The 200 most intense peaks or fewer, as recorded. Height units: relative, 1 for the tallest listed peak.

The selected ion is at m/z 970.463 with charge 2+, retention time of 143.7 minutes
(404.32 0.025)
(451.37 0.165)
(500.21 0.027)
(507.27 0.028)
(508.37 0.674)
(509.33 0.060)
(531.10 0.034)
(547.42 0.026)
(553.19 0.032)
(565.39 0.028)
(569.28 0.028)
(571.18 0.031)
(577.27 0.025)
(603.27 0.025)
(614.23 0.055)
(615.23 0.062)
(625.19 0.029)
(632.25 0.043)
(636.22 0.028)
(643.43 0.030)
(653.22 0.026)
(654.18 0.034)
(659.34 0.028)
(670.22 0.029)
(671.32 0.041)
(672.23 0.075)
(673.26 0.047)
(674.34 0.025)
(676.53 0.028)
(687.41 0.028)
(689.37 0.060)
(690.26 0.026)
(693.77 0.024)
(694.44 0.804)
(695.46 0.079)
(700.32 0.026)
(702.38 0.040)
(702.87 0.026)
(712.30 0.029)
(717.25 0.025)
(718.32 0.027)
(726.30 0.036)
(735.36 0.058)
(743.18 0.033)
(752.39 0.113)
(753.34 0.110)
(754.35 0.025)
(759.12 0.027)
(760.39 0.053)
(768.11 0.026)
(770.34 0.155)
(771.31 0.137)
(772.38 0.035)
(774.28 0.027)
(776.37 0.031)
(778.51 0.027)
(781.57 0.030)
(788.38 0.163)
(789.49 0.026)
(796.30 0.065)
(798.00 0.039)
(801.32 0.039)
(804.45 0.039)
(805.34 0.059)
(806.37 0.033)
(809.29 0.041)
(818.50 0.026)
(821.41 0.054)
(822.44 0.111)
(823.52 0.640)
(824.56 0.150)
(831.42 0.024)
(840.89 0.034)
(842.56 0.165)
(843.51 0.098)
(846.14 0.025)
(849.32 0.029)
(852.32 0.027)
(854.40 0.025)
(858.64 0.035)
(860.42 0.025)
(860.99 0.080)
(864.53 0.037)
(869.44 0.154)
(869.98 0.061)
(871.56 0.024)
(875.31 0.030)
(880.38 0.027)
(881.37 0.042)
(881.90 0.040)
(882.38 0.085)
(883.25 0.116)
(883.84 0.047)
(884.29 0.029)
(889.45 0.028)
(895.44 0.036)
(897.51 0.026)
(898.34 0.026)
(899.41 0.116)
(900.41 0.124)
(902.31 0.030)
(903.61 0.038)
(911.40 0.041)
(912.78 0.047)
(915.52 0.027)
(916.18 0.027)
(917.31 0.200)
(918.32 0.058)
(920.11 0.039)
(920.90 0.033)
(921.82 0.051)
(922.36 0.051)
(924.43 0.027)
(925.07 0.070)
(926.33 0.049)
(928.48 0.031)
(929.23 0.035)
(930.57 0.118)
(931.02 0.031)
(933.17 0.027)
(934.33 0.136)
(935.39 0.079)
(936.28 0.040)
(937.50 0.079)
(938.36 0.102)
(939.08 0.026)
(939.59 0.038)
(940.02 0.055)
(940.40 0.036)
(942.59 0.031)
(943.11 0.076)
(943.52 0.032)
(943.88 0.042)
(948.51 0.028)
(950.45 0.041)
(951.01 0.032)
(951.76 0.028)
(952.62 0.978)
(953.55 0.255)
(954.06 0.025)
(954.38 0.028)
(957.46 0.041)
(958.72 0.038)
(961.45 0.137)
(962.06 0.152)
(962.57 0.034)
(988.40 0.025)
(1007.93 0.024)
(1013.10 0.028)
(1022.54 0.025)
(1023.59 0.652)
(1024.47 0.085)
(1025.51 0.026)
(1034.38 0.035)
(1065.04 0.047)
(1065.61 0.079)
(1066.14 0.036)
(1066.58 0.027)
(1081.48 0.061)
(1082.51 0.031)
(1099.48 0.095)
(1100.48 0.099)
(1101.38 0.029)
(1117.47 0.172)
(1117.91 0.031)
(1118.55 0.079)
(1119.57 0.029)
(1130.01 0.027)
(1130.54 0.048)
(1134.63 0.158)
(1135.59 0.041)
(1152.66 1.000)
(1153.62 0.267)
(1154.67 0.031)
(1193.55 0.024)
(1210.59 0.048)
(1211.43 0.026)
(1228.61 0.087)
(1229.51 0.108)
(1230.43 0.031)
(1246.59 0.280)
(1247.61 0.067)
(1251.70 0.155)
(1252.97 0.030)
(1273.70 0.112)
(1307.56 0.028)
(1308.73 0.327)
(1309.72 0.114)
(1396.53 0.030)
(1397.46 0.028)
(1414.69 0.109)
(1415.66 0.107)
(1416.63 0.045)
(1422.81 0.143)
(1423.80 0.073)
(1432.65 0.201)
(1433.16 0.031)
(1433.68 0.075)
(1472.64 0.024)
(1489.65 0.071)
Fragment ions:
  451.37 y1 +K(+304.21)
  508.37 y2 +G
  694.44 y3 +W
  823.52 y4 +E
  952.62 y5 +E
  1023.59 y6 +A
  1152.66 y7 +E
  1251.70 y8 +V
  1308.73 y9 +G
  1422.81 y10 +N
  869.44 y13++ +GEE
  632.25 b6
  689.37 b7 +G
  788.38 b8 +V
  917.31 b9 +E
  988.40 b10 +A
  1117.47 b11 +E
  1246.59 b12 +E
  1432.65 b13 +W
  1489.65 b14 +G
  1134.63 y7-H2O
  500.21 b5-H2O
  615.23 b6-NH3
  671.32 b7-H2O
  770.34 b8-H2O
  899.41 b9-H2O
  900.41 b9-NH3
  1099.48 b11-H2O
  1100.48 b11-NH3
  1228.61 b12-H2O
  1229.51 b12-NH3
  1414.69 b13-H2O
  1472.64 b14-NH3
  961.45 prec-H2O++
  509.33 y2 isotope
  690.26 b7 isotope
  695.46 y3 isotope
  789.49 b8 isotope
  824.56 y4 isotope
  918.32 b9 isotope
  953.55 y5 isotope
  1024.47 y6 isotope
  1101.38 b11-NH3 isotope
  1153.62 y7 isotope
  1230.43 b12-NH3 isotope
  1247.61 b12 isotope
  1309.72 y9 isotope
  1415.66 b13-H2O isotope
  1423.80 y10 isotope
Possible sequences:
  TTGEENGVEAEEWGK(+304.21) (confident)
Elemental formula: C76[13C]7H127N19[15N]2O32
Monoisotopic mass: 1938.9132 Da
Share of listed intensity explained: 59%
Bonds covered: 11 of 14
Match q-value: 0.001

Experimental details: The sample was sourced from Homo sapiens. Experimental condition: strain: Ramos; material: cells; extract: streptavidin enrichment of probe-labelled proteins (protein-directed ABPP); method: TMT multiplex, MS3, Orbitrap; multiplexed conditions: DMSO or competitors FWG-1A, FWG-1B, FWG-2A, FWG-2B (50 µM, 3 h) followed by alkyne probes FWG-3A, FWG-3B, FWG-4A, FWG-4B (10 µM, 1 h); fraction: 02. Enzyme used for proteolysis: trypsin. Ion dissociation was performed by CID. Fragment m/z values are accurate only to about 0.5.